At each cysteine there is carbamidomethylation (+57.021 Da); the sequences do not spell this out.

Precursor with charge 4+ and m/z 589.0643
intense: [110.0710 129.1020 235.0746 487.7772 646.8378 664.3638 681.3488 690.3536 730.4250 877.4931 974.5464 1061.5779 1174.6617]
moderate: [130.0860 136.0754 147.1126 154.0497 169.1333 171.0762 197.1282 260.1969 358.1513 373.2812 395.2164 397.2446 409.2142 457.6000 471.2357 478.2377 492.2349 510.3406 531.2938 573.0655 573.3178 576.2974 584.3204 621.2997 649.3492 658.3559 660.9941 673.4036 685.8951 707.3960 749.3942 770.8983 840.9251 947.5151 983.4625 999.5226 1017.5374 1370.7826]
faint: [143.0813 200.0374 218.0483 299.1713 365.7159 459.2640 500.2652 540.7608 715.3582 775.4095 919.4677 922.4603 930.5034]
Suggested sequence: SM[+15.9949]KPGEISHPVLSPFGYHIIK, 98%
Molecular formula: C109H169N27O29S
Monoisotopic mass: 2352.2300 Da
Share of listed intensity explained: 81%
Order taken from the database: S1-M2, G5-H9
Peak assignments: 147.11: y1 +K | 260.20: y2 +I | 373.28: y3 +I | 510.34: y4 +H | 673.40: y5 +Y | 730.43: y6 +G | 365.72: y6++ | 877.49: y7 +F | 974.55: y8 +P | 487.78: y8++ | 1061.58: y9 +S | 531.29: y9++ | 1174.66: y10 +L | 1370.78: y12 +PV | 685.90: y12++ | 457.60: y12+++ | 947.52: y17++ | 664.36: y18+++ +P | 235.07: b2 +SM[+15.9949] | 983.46: b9 | 492.23: b9++ | 540.76: b10++ +P | 646.84: b12++ +VL | 690.35: b13++ +S | 840.93: b16++ +PFG | 922.46: b17++ +Y | 660.99: b18+++ +H | 129.10: y1-H2O | 130.09: y1-NH3 | 171.08: b2-CH4SO | 299.17: b3-CH4SO | 919.47: b9-CH4SO | 681.35: b13-H2O++ | 573.07: parent-CH4SO++++ | 169.13: int(PV-CO) | 197.13: int(PV) | 358.15: int(GYH) | 397.24: int(PVLS) | 471.24: int(GYHI) | 621.30: int(PGEISH) | 715.36: int(PFGYHI) | 110.07: imm(H) | 136.08: imm(Y) | 573.32: parent-CH4SO++++ 13C

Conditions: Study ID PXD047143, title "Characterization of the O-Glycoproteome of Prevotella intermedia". Organism(s): Prevotella intermedia ATCC 25611 = DSM 20706. Proteins were digested with trypsin. The mass spectrometer was Orbitrap Fusion Lumos.